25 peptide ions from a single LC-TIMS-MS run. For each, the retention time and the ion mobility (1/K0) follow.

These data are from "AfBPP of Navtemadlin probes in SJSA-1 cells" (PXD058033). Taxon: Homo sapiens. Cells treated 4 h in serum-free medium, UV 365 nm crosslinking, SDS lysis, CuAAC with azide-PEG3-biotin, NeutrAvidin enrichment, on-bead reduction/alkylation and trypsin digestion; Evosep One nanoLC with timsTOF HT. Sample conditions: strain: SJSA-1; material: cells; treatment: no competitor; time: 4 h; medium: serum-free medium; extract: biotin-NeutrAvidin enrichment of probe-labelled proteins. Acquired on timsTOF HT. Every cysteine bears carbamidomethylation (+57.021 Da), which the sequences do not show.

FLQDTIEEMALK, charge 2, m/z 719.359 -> 1/K0 1.041, RT 16.8 min
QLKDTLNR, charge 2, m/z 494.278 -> 1/K0 0.898, RT 4.2 min
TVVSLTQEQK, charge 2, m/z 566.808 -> 1/K0 0.916, RT 6.7 min
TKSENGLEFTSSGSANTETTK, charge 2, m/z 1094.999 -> 1/K0 1.250, RT 6.4 min
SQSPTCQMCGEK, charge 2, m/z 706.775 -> 1/K0 0.968, RT 3.8 min
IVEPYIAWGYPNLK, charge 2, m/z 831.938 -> 1/K0 1.120, RT 17.7 min
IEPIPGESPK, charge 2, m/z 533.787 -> 1/K0 0.912, RT 7.1 min
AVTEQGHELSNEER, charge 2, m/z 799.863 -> 1/K0 1.045, RT 4.0 min
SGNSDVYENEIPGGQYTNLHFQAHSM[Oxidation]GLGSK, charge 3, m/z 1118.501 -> 1/K0 1.125, RT 12.2 min
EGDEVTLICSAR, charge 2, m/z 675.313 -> 1/K0 0.993, RT 9.5 min
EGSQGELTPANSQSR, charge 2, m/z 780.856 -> 1/K0 1.010, RT 4.1 min
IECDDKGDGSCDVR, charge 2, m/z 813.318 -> 1/K0 1.025, RT 3.1 min
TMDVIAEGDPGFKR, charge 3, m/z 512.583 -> 1/K0 0.893, RT 9.4 min
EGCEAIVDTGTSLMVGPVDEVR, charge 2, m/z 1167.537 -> 1/K0 1.270, RT 16.7 min
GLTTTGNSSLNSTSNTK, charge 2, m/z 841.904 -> 1/K0 1.082, RT 5.3 min
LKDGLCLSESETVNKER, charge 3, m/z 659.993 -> 1/K0 0.977, RT 7.5 min
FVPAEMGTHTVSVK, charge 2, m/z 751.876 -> 1/K0 1.115, RT 8.3 min
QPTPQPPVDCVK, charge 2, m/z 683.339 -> 1/K0 0.992, RT 6.9 min
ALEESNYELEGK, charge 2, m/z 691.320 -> 1/K0 1.009, RT 7.5 min
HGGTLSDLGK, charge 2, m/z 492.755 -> 1/K0 0.899, RT 4.9 min
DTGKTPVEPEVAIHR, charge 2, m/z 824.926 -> 1/K0 1.100, RT 7.0 min
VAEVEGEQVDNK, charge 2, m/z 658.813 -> 1/K0 0.950, RT 4.4 min
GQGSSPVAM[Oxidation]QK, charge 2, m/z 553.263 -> 1/K0 0.859, RT 2.5 min
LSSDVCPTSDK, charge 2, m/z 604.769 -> 1/K0 0.922, RT 4.5 min
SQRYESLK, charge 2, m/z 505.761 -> 1/K0 0.864, RT 3.5 min